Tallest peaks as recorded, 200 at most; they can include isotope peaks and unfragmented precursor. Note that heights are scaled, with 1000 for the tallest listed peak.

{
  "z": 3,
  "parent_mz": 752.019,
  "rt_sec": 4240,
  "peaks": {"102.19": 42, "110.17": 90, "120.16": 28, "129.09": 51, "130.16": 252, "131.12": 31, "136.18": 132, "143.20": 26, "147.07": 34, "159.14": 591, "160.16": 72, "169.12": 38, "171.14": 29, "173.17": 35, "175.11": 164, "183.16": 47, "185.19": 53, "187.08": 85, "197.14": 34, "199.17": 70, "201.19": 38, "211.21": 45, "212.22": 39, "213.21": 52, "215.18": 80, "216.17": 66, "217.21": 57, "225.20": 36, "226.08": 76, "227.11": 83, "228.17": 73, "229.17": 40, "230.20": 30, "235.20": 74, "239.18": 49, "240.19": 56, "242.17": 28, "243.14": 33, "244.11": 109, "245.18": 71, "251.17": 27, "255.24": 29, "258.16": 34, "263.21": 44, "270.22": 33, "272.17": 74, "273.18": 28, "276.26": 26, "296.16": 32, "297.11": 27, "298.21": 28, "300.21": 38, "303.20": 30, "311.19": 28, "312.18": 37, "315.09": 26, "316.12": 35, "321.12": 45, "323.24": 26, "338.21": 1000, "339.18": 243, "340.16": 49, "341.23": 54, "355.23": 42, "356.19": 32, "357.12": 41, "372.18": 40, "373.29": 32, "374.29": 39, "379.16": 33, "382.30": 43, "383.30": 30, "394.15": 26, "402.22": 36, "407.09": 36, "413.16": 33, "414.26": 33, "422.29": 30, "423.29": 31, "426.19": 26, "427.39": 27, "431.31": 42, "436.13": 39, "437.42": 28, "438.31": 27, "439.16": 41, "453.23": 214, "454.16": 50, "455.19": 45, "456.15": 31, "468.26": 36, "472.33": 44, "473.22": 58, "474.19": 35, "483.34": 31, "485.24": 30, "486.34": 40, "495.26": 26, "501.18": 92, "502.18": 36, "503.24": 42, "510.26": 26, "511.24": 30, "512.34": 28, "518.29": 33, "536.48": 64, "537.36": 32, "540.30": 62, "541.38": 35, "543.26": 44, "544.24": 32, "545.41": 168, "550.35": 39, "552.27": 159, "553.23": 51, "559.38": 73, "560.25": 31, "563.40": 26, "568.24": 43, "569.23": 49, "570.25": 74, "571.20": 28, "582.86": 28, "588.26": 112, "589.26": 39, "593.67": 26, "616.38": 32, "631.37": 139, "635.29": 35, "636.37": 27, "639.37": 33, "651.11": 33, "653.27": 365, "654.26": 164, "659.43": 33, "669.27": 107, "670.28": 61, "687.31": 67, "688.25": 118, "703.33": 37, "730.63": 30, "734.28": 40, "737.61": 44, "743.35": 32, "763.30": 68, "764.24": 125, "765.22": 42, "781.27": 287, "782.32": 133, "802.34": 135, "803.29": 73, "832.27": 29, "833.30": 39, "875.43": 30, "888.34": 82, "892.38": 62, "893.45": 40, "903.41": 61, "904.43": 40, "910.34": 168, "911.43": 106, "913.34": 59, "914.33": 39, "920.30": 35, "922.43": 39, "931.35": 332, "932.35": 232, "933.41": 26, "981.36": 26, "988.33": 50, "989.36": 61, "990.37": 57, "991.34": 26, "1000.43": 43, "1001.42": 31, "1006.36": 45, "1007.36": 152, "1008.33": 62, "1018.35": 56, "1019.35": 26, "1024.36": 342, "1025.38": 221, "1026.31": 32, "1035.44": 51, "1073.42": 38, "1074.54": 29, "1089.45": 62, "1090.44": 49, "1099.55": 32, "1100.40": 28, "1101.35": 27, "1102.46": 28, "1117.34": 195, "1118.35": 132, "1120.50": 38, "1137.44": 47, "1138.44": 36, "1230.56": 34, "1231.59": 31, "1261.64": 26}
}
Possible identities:
1. VYTHSVDEWLNEQTVDYR, probability 0.99
Calculated mass: 2253.0338 Da
From protein: Putative virion structural protein 26 (SPN3US_0259, G5DF02)
Position in protein: 497-514
Species: Salmonella phage
Explained peaks:
110.17: Imm-H
136.18: Imm-Y
159.14: Imm-W
175.11: y1+
227.11: y3++
338.21: y2+
453.23: y3+
454.16: y3+ isotope
501.18: b4+
502.18: b4+ isotope
552.27: y4+
553.23: y4+ isotope
588.26: b5+
589.26: b5+ isotope
653.27: y5+
654.26: y5+ isotope
669.27: b6-H2O+
670.28: b6-H2O+ isotope
687.31: b6+
764.24: y6-NH3+
765.22: y6-NH3+ isotope
781.27: y6+
782.32: y6+ isotope
802.34: b7+
803.29: b7+ isotope
910.34: y7+
911.43: y7+ isotope
931.35: b8+
932.35: b8+ isotope
1007.36: y8-NH3+
1008.33: y8-NH3+ isotope
1024.36: y8+
1025.38: y8+ isotope
1117.34: b9+
1118.35: b9+ isotope
1230.56: b10+
1231.59: b10+ isotope

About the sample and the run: Sampled organism(s): Salmonella phage SPN3US. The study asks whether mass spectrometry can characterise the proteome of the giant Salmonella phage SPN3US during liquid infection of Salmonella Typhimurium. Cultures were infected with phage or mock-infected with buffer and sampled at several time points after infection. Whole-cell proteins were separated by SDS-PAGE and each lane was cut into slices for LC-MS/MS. The sample: material: cells; medium: M9CA medium with glucose. The digest was prepared with trypsin. Source instrument: Orbitrap Fusion Lumos. Fragment m/z values are accurate only to about 0.5.